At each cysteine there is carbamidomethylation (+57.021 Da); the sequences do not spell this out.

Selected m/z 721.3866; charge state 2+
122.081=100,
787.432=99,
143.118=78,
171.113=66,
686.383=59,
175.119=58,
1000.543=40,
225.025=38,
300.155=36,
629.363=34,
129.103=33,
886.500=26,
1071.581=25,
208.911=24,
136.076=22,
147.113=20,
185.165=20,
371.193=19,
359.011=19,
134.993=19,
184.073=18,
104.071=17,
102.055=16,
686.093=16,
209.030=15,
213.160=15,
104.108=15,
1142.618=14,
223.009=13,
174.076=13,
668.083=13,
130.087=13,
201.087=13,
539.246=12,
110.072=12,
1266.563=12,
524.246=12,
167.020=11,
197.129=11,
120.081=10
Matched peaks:
147.11	y1
629.36	y7
686.38	y8
787.43	y9
886.50	y10
1000.54	y11
1071.58	y12
1142.62	y13
171.11	b2
300.16	b3
371.19	b4
129.10	y1-H2O
130.09	y1-NH3
539.25	b6-NH3
143.12	a2
201.09	internal-EA
102.06	immonium E
Call: GLEAANVTGPGGTAVK (99%)
Calculated monoisotopic mass: 1440.7573 Da
Explained intensity: 54%
Bonds covered: 9 of 15
Observed mass: 1440.759 Da
Order not shown by the fragments: G1-L2, P10-V15

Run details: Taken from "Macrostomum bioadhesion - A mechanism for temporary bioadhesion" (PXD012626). Sample source (organism): Macrostomum lignano. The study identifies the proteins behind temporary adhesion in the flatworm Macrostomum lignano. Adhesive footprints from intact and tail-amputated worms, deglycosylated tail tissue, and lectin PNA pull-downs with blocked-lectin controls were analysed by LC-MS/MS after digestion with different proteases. Recorded for this sample: strain: DV1. Digestion enzyme: trypsin. The fragmentation method was HCD, and the measurements were made on Q Exactive.